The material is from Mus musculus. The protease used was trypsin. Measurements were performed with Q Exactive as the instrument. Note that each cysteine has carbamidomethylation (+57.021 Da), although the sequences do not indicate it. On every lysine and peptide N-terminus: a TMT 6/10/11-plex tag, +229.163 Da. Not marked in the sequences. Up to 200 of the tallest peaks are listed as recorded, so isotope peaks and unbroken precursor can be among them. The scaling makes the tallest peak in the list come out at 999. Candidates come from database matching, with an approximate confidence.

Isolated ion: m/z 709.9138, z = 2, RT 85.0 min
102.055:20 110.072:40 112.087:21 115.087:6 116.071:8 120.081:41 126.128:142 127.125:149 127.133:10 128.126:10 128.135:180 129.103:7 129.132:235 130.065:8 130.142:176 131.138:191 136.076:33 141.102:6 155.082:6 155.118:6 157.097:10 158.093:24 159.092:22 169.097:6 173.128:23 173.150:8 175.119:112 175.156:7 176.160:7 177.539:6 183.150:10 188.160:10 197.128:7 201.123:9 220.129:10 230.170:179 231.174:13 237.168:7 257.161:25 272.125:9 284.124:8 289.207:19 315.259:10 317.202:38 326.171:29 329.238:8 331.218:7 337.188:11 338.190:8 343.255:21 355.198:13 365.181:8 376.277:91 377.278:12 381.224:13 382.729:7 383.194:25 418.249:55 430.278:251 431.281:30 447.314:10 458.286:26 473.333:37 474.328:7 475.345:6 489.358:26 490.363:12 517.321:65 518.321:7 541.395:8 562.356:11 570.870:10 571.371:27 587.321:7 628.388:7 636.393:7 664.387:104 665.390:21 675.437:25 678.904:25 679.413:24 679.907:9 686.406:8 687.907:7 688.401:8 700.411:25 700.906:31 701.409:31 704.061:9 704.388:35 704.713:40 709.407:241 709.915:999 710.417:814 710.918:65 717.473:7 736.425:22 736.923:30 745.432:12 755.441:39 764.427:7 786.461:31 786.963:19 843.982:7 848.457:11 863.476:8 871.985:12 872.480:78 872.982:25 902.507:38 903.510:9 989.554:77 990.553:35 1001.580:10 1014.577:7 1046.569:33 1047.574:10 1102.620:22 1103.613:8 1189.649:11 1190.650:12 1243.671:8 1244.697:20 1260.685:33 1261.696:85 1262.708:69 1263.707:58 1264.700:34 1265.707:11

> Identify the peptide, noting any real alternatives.
* STVFPLDGVVR (99%)

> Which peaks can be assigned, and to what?
709.915 parent++; 710.417 parent++ iso1; 430.278 y4; 129.132 tag reporter; 131.138 tag reporter; 128.135 tag reporter; 230.170 intact tag; 130.142 tag reporter; 127.125 tag reporter; 126.128 tag reporter; 175.119 y1; 664.387 b4; 989.554 b7; 710.918 parent++ iso2; 517.321 b3; 418.249 b2; 120.081 imm. F; 755.441 y7; 317.202 b1; 902.507 y8; 990.553 b7 iso1; 1046.569 b8; 701.409 parent-NH3++; 700.906 parent-H2O++; 431.281 y4 iso1; 326.171 int(PLD); 383.194 int(PLDG); 257.161 y2-NH3; 158.093 y1-NH3; 173.128 int(TV-CO); 1102.620 y10; 665.390 b4 iso1; 112.087 imm. R-NH3; 1244.697 b10; 289.207 a1; 231.174 intact tag iso1; 1001.580 y9; 157.097 int(GV); 128.126 tag reporter; 127.133 tag reporter; 1047.574 b8 iso1; 903.510 y8 iso1; 272.125 int(DGV); 201.123 int(TV); 636.393 a4; 518.321 b3 iso1; 129.103 int(GV-CO)

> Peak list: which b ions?
b1, b2, b3, b4, b7, b8 and b10.